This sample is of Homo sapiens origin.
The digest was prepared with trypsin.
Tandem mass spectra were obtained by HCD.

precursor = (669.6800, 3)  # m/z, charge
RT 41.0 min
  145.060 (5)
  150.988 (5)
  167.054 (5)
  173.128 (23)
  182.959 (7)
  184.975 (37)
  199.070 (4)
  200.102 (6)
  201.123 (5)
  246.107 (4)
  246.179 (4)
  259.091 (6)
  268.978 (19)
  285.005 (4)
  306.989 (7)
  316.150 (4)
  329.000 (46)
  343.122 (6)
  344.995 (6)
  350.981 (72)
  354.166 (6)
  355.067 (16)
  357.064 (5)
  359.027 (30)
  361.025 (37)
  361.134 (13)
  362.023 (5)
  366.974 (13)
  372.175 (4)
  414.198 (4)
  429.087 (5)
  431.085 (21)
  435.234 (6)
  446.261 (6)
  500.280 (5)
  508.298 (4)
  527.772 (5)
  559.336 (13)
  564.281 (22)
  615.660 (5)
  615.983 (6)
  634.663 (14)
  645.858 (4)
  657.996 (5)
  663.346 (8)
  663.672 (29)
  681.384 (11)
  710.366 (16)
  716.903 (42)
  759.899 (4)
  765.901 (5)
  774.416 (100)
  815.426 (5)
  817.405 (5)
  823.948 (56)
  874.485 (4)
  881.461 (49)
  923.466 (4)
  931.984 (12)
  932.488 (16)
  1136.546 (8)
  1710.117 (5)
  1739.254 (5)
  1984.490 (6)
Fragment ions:
b2 145.060
b3 246.107
internal TDV 316.150
b4-H2O 343.122
b4 361.134
internal LRET 500.280
precursor-H2O+++ 663.672
y11++ 681.384
y12++ 716.903
y13-NH3++ 765.901
y13++ 774.416
b15++ 817.405
y14++ 823.948
y15++ 881.461
y16-NH3++ 923.466
y16++ 931.984
y16++ isotope 932.488
Match: SGTDVDAANLRETFRNLK
How sure: 0.90
PTMs: none; Formula: C84H139N27O30; Bonds covered: 7 of 17; Source protein: Caspase-3 (CASP3, P42574); Organism: Homo sapiens; Residues the ladder does not order: S1-G2, A8-R15, N16-K18